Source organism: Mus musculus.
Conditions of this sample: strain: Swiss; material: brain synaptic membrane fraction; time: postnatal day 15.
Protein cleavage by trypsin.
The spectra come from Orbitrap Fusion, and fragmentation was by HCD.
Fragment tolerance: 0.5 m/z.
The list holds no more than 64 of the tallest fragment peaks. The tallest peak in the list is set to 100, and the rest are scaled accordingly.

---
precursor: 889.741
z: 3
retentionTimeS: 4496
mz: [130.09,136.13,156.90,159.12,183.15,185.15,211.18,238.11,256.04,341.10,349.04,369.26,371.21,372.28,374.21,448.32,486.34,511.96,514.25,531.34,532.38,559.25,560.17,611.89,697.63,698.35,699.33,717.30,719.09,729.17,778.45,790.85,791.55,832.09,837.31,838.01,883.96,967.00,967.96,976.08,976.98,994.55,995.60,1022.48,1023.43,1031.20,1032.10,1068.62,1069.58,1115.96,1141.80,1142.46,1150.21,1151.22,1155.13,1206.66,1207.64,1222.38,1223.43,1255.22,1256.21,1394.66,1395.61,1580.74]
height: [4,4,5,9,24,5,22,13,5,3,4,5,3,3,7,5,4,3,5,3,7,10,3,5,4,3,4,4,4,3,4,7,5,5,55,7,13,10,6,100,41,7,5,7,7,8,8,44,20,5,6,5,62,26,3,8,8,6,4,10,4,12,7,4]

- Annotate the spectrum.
  976.08 = y(16)++ | 1150.21 = y(19)++ | 837.31 = y(21)+++ | 1068.62 = y(18)++ | 183.15 = y(3)++ | 238.11 = b(3)-H2O | 1394.66 = y(12) | 1255.22 = y(21)++ | 967.00 = y(16)-H2O++ | 1206.66 = y(20)++ | 790.85 = y(13)++ | 532.38 = b(5) | 1022.48 = y(8) | 1395.61 = y(12) isotope | 514.25 = b(5)-H2O | 369.26 = b(4) | 256.04 = b(3) | 611.89 = y(10)++ | 699.33 = b(7)-H2O | 136.13 = imm(Y) | 130.09 = y(1)-NH3 | 778.45 = y(6) | 1580.74 = y(13) | 717.30 = b(7) | 511.96 = y(8)++

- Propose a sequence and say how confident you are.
  GTPLYGQPSWWGDAEEDEQRAFK
Confidence: almost certain
Next best: none found